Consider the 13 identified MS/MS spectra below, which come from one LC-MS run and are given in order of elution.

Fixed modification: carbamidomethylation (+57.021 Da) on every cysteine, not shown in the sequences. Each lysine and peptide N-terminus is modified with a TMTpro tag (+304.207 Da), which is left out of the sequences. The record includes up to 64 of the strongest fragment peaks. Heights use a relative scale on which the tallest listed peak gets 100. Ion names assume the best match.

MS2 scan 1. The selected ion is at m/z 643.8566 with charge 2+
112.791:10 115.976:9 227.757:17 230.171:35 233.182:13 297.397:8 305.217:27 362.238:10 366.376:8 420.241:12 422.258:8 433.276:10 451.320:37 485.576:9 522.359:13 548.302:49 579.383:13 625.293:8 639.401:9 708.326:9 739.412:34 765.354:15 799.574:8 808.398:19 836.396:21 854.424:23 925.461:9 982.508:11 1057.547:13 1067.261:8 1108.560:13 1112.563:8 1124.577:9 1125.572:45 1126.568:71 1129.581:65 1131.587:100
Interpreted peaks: 451.320 (y1 +K), 522.359 (y2 +A), 579.383 (y3 +G), 739.412 (y4 +C), 854.424 (y5 +D), 925.461 (y6 +A), 362.238 (b1 +G), 433.276 (b2 +A), 548.302 (b3 +D), 708.326 (b4 +C), 765.354 (b5 +G), 836.396 (b6 +A), 808.398 (a6), 305.217 (cleaved tag)
Potential peptides:
1. GADCGAK	99%
Chemical formula: C41[13C]14H93N11[15N]4O17S
Theoretical neutral mass: 1285.6946 Da
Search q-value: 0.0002
Residues the ladder does not order: none

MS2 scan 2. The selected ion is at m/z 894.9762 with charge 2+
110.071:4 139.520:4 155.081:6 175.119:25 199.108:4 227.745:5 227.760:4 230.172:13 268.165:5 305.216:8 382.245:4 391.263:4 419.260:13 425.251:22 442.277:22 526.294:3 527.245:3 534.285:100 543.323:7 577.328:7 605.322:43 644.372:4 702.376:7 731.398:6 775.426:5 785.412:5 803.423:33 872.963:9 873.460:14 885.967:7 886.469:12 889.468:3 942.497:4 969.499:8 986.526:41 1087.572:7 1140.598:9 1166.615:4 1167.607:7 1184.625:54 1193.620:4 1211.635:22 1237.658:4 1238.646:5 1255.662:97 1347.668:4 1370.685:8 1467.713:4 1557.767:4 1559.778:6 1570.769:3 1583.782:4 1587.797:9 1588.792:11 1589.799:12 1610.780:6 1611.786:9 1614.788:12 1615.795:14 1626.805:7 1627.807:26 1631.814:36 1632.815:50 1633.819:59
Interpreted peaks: 175.119 (y1 +R), 442.277 (y4 +PGL), 543.323 (y5 +T), 644.372 (y6 +T), 731.398 (y7 +S), 889.468 (y9 +GT), 986.526 (y10 +P), 1087.572 (y11 +T), 1184.625 (y12 +P), 1255.662 (y13 +A), 1370.685 (y14 +D), 419.260 (b1 +N), 534.285 (b2 +D), 605.322 (b3 +A), 702.376 (b4 +P), 803.423 (b5 +T), 1347.668 (b11), 425.251 (y4-NH3), 526.294 (y5-NH3), 969.499 (y10-NH3), 1166.615 (y12-H2O), 1167.607 (y12-NH3), 1237.658 (y13-H2O), 1238.646 (y13-NH3), 785.412 (b5-H2O), 391.263 (a1), 577.328 (a3), 775.426 (a5), 885.967 (precursor-H2O 2+), 886.469 (precursor-NH3 2+), 155.081 (internal PG), 199.108 (internal PT), 268.165 (internal PGL), 305.216 (cleaved tag)
Potential peptides:
1. NDAPTPGTSTTPGLR	99%
Chemical formula: C69[13C]7H126N20[15N]2O27
Theoretical neutral mass: 1787.9338 Da
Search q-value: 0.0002
Species: Homo sapiens
Residues the ladder does not order: G7-T8, P12-L14

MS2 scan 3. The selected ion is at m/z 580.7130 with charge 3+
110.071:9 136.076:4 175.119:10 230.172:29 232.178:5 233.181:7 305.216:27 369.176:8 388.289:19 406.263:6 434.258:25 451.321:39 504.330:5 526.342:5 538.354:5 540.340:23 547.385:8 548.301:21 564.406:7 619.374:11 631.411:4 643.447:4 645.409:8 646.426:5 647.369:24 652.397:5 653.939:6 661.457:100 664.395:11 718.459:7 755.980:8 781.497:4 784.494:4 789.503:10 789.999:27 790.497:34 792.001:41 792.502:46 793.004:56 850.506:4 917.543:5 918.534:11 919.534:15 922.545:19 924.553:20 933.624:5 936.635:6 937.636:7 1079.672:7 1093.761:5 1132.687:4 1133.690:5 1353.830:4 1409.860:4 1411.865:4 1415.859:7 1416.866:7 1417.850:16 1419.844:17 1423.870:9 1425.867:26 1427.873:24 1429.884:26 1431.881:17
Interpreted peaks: 451.321 (y1 +K), 564.406 (y2 +I), 661.457 (y3 +P), 1093.761 (y4 +K), 547.385 (y4 2+), 653.939 (y6 2+ +NV), 434.258 (b1 +E), 548.301 (b2 +N), 647.369 (b3 +V), 1079.672 (b4 +K), 540.340 (b4 2+), 645.409 (b6 2+ +PI), 643.447 (y3-H2O), 406.263 (a1), 619.374 (a3), 646.426 (internal NVK), 305.216 (cleaved tag)
Potential peptides:
1. ENVKPIK	99%
Chemical formula: C61[13C]21H141N13[15N]6O20
Theoretical neutral mass: 1739.1127 Da
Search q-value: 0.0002
Species: Homo sapiens
Residues the ladder does not order: none

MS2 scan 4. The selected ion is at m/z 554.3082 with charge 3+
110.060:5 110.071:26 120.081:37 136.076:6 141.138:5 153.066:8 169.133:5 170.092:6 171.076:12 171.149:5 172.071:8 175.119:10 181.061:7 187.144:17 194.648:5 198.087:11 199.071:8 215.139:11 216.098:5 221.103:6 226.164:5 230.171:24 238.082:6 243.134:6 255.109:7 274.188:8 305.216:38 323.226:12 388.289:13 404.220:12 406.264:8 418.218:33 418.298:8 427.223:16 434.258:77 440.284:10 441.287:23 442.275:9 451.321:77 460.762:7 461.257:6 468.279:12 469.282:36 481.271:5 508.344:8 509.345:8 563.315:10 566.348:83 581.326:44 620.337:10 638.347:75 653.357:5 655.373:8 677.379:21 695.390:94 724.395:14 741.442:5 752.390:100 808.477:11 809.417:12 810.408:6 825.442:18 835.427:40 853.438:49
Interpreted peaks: 451.321 (y1 +K), 226.164 (y1 2+), 566.348 (y2 +D), 695.390 (y3 +E), 808.477 (y4 +L), 434.258 (b1 +E), 581.326 (b2 +F), 638.347 (b3 +G), 752.390 (b4 +N), 853.438 (b5 +T), 677.379 (y3-H2O), 563.315 (b2-H2O), 620.337 (b3-H2O), 835.427 (b5-H2O), 406.264 (a1), 724.395 (a4), 825.442 (a5), 172.071 (internal GN), 187.144 (internal TL-CO), 198.087 (internal NT-H2O), 215.139 (internal TL), 216.098 (internal NT), 243.134 (internal LE), 120.081 (imm F), 305.216 (cleaved tag)
Potential peptides:
1. EFGNTLEDK	99%
Chemical formula: C61[13C]14H119N13[15N]4O24
Theoretical neutral mass: 1659.8965 Da
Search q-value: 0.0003
Species: Homo sapiens
Residues the ladder does not order: none

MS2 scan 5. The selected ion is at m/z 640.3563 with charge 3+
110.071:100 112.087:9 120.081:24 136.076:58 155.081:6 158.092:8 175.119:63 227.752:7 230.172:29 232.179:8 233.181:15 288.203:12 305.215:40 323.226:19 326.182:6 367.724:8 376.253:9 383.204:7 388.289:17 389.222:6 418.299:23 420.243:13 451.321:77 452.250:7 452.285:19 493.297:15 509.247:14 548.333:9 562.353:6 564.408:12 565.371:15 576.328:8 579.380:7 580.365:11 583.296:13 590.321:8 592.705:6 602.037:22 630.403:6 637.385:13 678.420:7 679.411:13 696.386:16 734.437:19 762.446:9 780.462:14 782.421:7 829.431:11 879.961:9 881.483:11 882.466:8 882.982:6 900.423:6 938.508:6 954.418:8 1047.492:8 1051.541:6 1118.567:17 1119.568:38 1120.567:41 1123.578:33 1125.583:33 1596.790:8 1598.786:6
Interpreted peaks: 451.321 (y1 +K), 580.365 (y2 +E), 637.385 (y3 +G), 734.437 (y4 +P), 367.724 (y4 2+), 452.285 (b1 +F), 565.371 (b2 +L), 679.411 (b3 +N), 780.462 (b4 +T), 562.353 (y2-H2O), 762.446 (b4-H2O), 120.081 (imm F), 136.076 (imm Y), 305.215 (cleaved tag)
Potential peptides:
1. FLNTYQNPGEK	99%
Chemical formula: C75[13C]14H137N17[15N]4O25
Theoretical neutral mass: 1918.0446 Da
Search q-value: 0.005
Species: Homo sapiens
Residues the ladder does not order: Y5-N7

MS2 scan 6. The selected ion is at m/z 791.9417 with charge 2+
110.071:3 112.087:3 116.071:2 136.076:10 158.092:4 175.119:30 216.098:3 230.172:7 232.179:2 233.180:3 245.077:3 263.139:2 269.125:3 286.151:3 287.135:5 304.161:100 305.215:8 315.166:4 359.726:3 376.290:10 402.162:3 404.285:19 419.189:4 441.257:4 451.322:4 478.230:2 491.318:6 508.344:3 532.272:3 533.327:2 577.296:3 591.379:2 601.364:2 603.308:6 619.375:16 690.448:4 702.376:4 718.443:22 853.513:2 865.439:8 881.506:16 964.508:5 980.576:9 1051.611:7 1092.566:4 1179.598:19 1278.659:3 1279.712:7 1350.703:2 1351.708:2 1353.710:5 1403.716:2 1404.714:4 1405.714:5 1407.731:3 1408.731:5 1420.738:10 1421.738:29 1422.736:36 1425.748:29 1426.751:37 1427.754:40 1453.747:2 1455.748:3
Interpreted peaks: 175.119 (y1 +R), 304.161 (y2 +E), 419.189 (y3 +D), 532.272 (y4 +I), 603.308 (y5 +A), 702.376 (y6 +V), 865.439 (y7 +Y), 964.508 (y8 +V), 1092.566 (y9 +Q), 1179.598 (y10 +S), 404.285 (b1 +V), 491.318 (b2 +S), 619.375 (b3 +Q), 718.443 (b4 +V), 881.506 (b5 +Y), 980.576 (b6 +V), 1051.611 (b7 +A), 1279.712 (b9 +ID), 158.092 (y1-NH3), 286.151 (y2-H2O), 287.135 (y2-NH3), 402.162 (y3-NH3), 601.364 (b3-H2O), 376.290 (a1), 591.379 (a3), 690.448 (a4), 853.513 (a5), 216.098 (internal SQ), 245.077 (internal DE), 263.139 (internal VY), 315.166 (internal SQV), 478.230 (internal SQVY), 112.087 (imm R-NH3), 136.076 (imm Y), 305.215 (cleaved tag)
Potential peptides:
1. VSQVYVAIDER	99%
Chemical formula: C64[13C]7H116N16[15N]2O22
Theoretical neutral mass: 1581.8687 Da
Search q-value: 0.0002
Species: Homo sapiens
Residues the ladder does not order: none

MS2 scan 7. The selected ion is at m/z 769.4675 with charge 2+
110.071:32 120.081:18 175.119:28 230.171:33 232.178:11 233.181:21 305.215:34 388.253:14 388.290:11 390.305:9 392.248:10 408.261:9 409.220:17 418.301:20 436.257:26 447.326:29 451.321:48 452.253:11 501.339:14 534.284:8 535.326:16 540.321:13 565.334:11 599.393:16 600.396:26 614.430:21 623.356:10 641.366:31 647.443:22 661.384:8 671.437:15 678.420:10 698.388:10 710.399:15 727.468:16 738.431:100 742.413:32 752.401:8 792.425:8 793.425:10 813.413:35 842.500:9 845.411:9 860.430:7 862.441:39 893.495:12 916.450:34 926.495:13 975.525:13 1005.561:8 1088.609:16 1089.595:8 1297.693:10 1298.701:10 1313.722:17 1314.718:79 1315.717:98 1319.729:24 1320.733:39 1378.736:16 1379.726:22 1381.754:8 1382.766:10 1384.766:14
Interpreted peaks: 451.321 (y1 +K), 647.443 (y3 +PV), 418.301 (b1 +I), 661.384 (b3 +EN), 792.425 (b4 +M), 390.305 (a1), 305.215 (cleaved tag)
Potential peptides:
1. IENMVPVK	90%
Chemical formula: C57[13C]14H122N12[15N]4O18S
Theoretical neutral mass: 1536.9195 Da
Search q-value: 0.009
Species: Homo sapiens
Residues the ladder does not order: E2-N3, P6-V7

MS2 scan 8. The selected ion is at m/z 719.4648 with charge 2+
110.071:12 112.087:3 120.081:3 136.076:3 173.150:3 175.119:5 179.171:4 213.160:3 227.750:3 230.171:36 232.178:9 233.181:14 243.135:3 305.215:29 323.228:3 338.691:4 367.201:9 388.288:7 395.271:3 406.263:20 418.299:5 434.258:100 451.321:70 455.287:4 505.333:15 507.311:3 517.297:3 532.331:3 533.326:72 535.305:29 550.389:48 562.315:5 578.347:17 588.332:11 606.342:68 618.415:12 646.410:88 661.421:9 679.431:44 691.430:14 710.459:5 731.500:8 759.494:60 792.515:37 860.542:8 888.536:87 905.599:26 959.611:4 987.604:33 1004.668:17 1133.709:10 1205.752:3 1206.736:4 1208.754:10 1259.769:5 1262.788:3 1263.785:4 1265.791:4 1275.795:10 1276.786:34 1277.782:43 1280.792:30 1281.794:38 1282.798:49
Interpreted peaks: 451.321 (y1 +K), 550.389 (y2 +V), 679.431 (y3 +E), 792.515 (y4 +L), 905.599 (y5 +L), 1004.668 (y6 +V), 434.258 (b1 +E), 533.326 (b2 +V), 646.410 (b3 +L), 759.494 (b4 +L), 888.536 (b5 +E), 987.604 (b6 +V), 661.421 (y3-H2O), 406.263 (a1), 505.333 (a2), 618.415 (a3), 731.500 (a4), 860.542 (a5), 959.611 (a6), 710.459 (precursor-H2O 2+), 213.160 (internal VL), 243.135 (internal LE), 455.287 (internal VLLE), 305.215 (cleaved tag)
Potential peptides:
1. EVLLEVK	99%
Chemical formula: C54[13C]14H118N10[15N]4O18
Theoretical neutral mass: 1436.9100 Da
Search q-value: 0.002
Residues the ladder does not order: none

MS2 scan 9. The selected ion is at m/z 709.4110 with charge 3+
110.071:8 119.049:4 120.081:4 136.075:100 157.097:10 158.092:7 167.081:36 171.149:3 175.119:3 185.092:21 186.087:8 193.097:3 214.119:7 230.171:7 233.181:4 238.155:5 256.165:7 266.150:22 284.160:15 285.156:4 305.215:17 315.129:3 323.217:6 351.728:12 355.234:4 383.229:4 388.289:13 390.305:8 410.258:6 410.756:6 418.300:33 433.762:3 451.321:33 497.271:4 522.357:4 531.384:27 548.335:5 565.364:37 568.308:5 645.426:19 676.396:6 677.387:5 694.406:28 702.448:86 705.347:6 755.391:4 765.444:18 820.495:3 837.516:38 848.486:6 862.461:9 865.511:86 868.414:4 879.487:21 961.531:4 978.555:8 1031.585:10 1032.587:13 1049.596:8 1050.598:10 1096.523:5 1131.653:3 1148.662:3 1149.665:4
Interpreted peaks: 451.321 (y1 +K), 565.364 (y2 +N), 694.406 (y3 +E), 765.444 (y4 +A), 383.229 (y4 2+), 879.487 (y5 +N), 978.555 (y6 +V), 418.300 (b1 +L), 531.384 (b2 +I), 645.426 (b3 +N), 702.448 (b4 +G), 865.511 (b5 +Y), 1049.596 (b7 +PS), 1148.662 (b8 +V), 548.335 (y2-NH3), 676.396 (y3-H2O), 862.461 (y5-NH3), 961.531 (y6-NH3), 848.486 (b5-NH3), 1031.585 (b7-H2O), 390.305 (a1), 837.516 (a5), 157.097 (internal PS-CO), 158.092 (internal NA-CO), 167.081 (internal PS-H2O), 185.092 (internal PS), 186.087 (internal NA), 214.119 (internal VN), 266.150 (internal PSV-H2O), 284.160 (internal PSV), 285.156 (internal ING), 315.129 (internal NAE), 497.271 (internal PSVVN), 568.308 (internal PSVVNA), 136.075 (imm Y), 305.215 (cleaved tag), 1032.587 (b7-H2O 13C), 1050.598 (b7 13C), 1149.665 (b8 13C)
Potential peptides:
1. LINGYPSVVNAENK	99%
Chemical formula: C83[13C]14H158N20[15N]4O28
Theoretical neutral mass: 2125.2028 Da
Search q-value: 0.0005
Species: Homo sapiens
Residues the ladder does not order: P6-S7

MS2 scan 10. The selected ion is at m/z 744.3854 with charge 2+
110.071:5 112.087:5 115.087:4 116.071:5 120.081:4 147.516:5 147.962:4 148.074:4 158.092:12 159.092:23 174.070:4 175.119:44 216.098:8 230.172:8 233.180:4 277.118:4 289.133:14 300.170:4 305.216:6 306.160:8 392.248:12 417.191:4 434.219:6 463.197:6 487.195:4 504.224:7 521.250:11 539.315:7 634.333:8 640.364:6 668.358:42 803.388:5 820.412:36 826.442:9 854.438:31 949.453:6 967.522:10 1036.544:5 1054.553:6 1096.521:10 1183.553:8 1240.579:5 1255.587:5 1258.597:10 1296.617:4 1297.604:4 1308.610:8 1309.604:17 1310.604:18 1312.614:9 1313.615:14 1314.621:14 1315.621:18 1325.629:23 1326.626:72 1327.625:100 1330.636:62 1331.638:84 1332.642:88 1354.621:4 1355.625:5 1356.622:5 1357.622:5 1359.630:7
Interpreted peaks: 175.119 (y1 +R), 306.160 (y2 +M), 434.219 (y3 +Q), 521.250 (y4 +S), 634.333 (y5 +L), 820.412 (y6 +W), 949.453 (y7 +E), 1096.521 (y8 +F), 392.248 (b1 +S), 539.315 (b2 +F), 668.358 (b3 +E), 854.438 (b4 +W), 967.522 (b5 +L), 1054.553 (b6 +S), 158.092 (y1-NH3), 289.133 (y2-NH3), 417.191 (y3-NH3), 504.224 (y4-NH3), 803.388 (y6-NH3), 1036.544 (b6-H2O), 1296.617 (b8-NH3), 640.364 (a3), 826.442 (a4), 463.197 (internal FEW), 112.087 (imm R-NH3), 120.081 (imm F), 159.092 (imm W), 305.216 (cleaved tag)
Potential peptides:
1. SFEWLSQMR	99%
Chemical formula: C61[13C]7H103N15[15N]2O18S
Theoretical neutral mass: 1486.7563 Da
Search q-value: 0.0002
Species: Homo sapiens
Residues the ladder does not order: none

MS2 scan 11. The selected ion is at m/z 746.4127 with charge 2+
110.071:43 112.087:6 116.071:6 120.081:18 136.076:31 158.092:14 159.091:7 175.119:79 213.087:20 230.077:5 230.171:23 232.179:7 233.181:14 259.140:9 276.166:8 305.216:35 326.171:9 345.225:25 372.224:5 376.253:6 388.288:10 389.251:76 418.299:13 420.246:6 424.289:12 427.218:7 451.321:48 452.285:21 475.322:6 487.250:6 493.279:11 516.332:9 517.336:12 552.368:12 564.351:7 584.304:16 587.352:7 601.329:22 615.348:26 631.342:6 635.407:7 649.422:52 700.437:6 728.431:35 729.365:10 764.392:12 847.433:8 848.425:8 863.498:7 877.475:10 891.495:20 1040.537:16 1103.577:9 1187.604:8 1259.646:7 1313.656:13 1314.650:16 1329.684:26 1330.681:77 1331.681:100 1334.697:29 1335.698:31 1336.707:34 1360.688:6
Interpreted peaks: 175.119 (y1 +R), 276.166 (y2 +T), 389.251 (y3 +I), 601.329 (y5 +PD), 764.392 (y6 +Y), 877.475 (y7 +L), 1040.537 (y8 +Y), 452.285 (b1 +F), 615.348 (b2 +Y), 728.431 (b3 +L), 891.495 (b4 +Y), 1103.577 (b6 +PD), 158.092 (y1-NH3), 259.140 (y2-NH3), 372.224 (y3-NH3), 487.250 (y4-NH3), 584.304 (y5-NH3), 424.289 (a1), 587.352 (a2), 700.437 (a3), 863.498 (a4), 326.171 (internal PDI), 427.218 (internal PDIT), 112.087 (imm R-NH3), 120.081 (imm F), 136.076 (imm Y), 305.216 (cleaved tag)
Potential peptides:
1. FYLYPDITR	99%
Chemical formula: C66[13C]7H107N13[15N]2O18
Theoretical neutral mass: 1490.8094 Da
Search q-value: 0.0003
Species: Homo sapiens
Residues the ladder does not order: P5-D6

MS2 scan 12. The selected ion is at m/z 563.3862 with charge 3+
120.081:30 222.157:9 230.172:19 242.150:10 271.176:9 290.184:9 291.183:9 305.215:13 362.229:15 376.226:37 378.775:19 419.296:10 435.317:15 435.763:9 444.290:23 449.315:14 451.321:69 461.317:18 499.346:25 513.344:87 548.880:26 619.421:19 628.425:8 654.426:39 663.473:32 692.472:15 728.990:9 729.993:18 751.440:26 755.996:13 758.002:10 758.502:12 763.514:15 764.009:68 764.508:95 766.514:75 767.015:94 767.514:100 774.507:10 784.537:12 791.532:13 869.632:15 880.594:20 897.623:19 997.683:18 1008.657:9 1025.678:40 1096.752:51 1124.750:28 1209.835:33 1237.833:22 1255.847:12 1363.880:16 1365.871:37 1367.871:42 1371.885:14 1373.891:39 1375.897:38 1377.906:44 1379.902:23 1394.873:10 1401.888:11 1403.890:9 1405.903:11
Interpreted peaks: 451.321 (y1 +K), 663.473 (y3 +VL), 791.532 (y4 +Q), 461.317 (b1 +R), 784.537 (b4 +PLL), 897.623 (b5 +L), 449.315 (b5 2+), 1025.678 (b6 +Q), 513.344 (b6 2+), 1124.750 (b7 +V), 1237.833 (b8 +L), 619.421 (b8 2+), 774.507 (y4-NH3), 271.176 (b2-NH3 2+), 654.426 (b3-NH3), 767.514 (b4-NH3), 880.594 (b5-NH3), 1008.657 (b6-NH3), 869.632 (a5), 997.683 (a6), 1096.752 (a7), 1209.835 (a8), 305.215 (cleaved tag)
Potential peptides:
1. RPLLLQVLK	99%
Chemical formula: C67[13C]14H144N16[15N]4O17
Theoretical neutral mass: 1687.1369 Da
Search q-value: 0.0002
Species: Homo sapiens
Residues the ladder does not order: P2-L4

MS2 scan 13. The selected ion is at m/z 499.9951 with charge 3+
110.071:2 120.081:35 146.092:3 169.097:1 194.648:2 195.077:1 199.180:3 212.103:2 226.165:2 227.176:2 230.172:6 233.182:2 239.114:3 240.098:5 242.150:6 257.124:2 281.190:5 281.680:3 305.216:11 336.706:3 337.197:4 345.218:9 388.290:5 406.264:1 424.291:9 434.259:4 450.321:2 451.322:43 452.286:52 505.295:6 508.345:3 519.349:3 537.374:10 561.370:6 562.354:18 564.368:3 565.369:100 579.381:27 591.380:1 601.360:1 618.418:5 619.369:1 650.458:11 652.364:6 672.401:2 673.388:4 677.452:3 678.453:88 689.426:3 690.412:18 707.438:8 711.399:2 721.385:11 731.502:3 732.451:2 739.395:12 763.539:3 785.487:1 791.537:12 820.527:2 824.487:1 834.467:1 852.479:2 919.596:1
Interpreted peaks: 451.322 (y1 +K), 226.165 (y1 2+), 579.381 (y2 +Q), 707.438 (y3 +Q), 820.527 (y4 +L), 452.286 (b1 +F), 565.369 (b2 +L), 678.453 (b3 +L), 791.537 (b4 +L), 919.596 (b5 +Q), 561.370 (y2-H2O), 562.354 (y2-NH3), 281.680 (y2-NH3 2+), 689.426 (y3-H2O), 690.412 (y3-NH3), 424.291 (a1), 537.374 (a2), 650.458 (a3), 763.539 (a4), 199.180 (internal LL-CO), 227.176 (internal LL), 242.150 (internal LQ), 257.124 (internal QQ), 120.081 (imm F), 305.216 (cleaved tag)
Potential peptides:
1. FLLLQQK	99%
Chemical formula: C59[13C]14H122N12[15N]4O16
Theoretical neutral mass: 1496.9576 Da
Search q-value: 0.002
Species: Homo sapiens
Residues the ladder does not order: none

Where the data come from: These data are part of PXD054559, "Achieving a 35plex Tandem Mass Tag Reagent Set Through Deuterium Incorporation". Sample origin: Homo sapiens. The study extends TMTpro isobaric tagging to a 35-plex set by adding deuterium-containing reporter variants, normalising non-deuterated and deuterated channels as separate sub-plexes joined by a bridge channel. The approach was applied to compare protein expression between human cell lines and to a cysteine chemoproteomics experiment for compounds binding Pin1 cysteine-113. Recorded for this sample: material: cells. The protease here was trypsin. Fragmentation: HCD.